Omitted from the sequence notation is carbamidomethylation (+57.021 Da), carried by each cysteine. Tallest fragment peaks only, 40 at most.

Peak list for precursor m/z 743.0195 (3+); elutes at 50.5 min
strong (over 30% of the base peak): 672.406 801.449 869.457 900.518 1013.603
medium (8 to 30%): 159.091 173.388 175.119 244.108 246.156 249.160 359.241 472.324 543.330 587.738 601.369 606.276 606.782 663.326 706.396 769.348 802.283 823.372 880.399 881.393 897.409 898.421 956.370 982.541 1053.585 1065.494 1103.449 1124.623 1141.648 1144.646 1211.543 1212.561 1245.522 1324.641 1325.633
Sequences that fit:
* SDVAM[+15.9949]YDSAFAALYYPWIK - highly likely
Formula: C106H147N21O30S; Monoisotopic mass: 2226.0343 Da; Precursor mass error: +1.0 ppm; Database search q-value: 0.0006; From protein: Phage tail sheath protein (FEAC_28460, A0A0D8FR14); Precursor neutral mass: 2226.037 Da; Order not shown by the fragments: S1-A9, P16-K19
Peak identities: 869.457 is y6, 543.330 is y4, 159.091 is immonium W, 706.396 is y5, 982.541 is y7, 1053.585 is y8, 956.370 is b9, 1124.623 is y9, 1103.449 is b10, 1245.522 is b12
Likely interfering peptide: YIGSSNFAGWQLVEAELLAR (3+), giving 175.119 is y1, 246.156 is y2, 359.241 is y3, 472.324 is y4, 601.369 is y5, 672.406 is y6, 801.449 is y7, 897.409 is b9, 900.518 is y8, 1013.603 is y9, 1324.641 is b12

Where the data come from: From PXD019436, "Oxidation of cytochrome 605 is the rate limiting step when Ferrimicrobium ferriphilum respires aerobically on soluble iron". The sample was sourced from Ferrimicrobium acidiphilum DSM 19497. Proteolysis: trypsin. Instrument: Orbitrap Fusion; fragmentation: HCD.